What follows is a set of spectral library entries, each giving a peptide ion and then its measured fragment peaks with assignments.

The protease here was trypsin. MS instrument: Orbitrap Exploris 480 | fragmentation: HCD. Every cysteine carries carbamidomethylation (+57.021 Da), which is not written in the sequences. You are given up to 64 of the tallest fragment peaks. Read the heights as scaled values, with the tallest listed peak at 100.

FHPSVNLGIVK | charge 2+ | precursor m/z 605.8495
102.952; 4.5 | 110.071; 13.9 (imm(H)) | 120.081; 11.8 (imm(F)) | 129.102; 10.3 (y1-H2O) | 130.086; 2.8 (y1-NH3) |
133.061; 2.0 | 136.076; 17.6 | 138.055; 6.1 | 147.113; 6.3 (y1) | 159.092; 4.2 |
166.061; 24.3 | 170.060; 2.4 | 173.128; 17.6 | 175.119; 3.9 | 199.181; 3.1 |
201.123; 9.9 | 212.118; 6.5 | 219.080; 2.0 | 235.120; 2.5 (internal HP) | 244.166; 2.0 |
246.181; 4.5 (y2) | 251.103; 2.3 | 257.140; 27.5 (a2) | 268.108; 30.1 | 272.172; 16.3 |
285.135; 91.8 (b2) | 346.176; 2.0 | 364.187; 2.1 | 398.205; 2.4 (internal PSVN) | 398.240; 2.4 (internal NLGI) |
416.287; 4.4 (y4) | 419.208; 2.0 | 433.208; 2.7 | 463.787; 5.0 (y9++) | 511.288; 3.7 (internal PSVNL) |
523.313; 2.9 (y10-H2O++) | 529.372; 2.5 (y5) | 532.318; 6.0 (y10++) | 547.265; 4.9 | 550.298; 2.2 |
551.283; 2.2 | 568.309; 4.5 (internal PSVNLG) | 582.336; 4.4 | 614.424; 4.2 | 643.414; 3.6 (y6) |
646.334; 10.1 | 653.398; 2.7 | 663.385; 1.9 | 664.367; 2.9 | 681.394; 5.9 |
759.418; 3.4 | 763.439; 2.1 | 780.461; 4.7 | 782.451; 4.7 | 814.540; 4.2 |
829.514; 4.9 (y8) | 846.449; 7.7 | 852.436; 4.1 (b8) | 908.557; 2.8 (y9-H2O) | 909.545; 2.5 (y9-NH3) |
926.567; 100.0 (y9) | 945.515; 3.2 | 965.520; 3.2 (b9) | 1009.514; 4.7
Chance of being right: 99%